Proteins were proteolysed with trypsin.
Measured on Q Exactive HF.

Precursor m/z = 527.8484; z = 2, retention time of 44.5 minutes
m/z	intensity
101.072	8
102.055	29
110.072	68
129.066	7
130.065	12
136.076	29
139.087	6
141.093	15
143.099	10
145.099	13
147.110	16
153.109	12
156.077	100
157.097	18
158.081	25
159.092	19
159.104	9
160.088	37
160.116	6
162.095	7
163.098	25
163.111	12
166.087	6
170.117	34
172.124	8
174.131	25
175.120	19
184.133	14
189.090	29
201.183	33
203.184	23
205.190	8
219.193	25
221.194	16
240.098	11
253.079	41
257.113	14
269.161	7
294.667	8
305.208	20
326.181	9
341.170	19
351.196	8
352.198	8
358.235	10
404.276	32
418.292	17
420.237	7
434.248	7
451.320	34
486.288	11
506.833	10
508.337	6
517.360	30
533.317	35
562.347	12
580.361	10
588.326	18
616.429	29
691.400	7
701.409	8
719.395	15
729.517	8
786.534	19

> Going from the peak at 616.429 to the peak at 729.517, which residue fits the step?
The gap amounts to 113.088; the matching residue is leucine or isoleucine (L/I) at residue mass 113.084.

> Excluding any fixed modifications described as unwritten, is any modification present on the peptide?
Yes. Modification list: an iTRAQ 8-plex tag on the N-terminus.

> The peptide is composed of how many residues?
It contains 7 residues.

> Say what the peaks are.
156.077 y1+ +H
269.161 y2+ +L
326.181 y3+ +G
404.276 b1+ +[iTRAQ8plex]-V
517.360 b2+ +I
616.429 b3+ +V
729.517 b4+ +I
786.534 b5+ +G
110.072 imm. H

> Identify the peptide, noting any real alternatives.
[iTRAQ8plex]-VIVIGLH
Match confidence: 0.98

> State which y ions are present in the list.
y1, y2 and y3.

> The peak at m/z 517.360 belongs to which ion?
The ion observed at m/z 517.360 is b2+. It represents the first 2 residues (VI), charge 1+.

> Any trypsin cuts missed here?
Zero missed sites.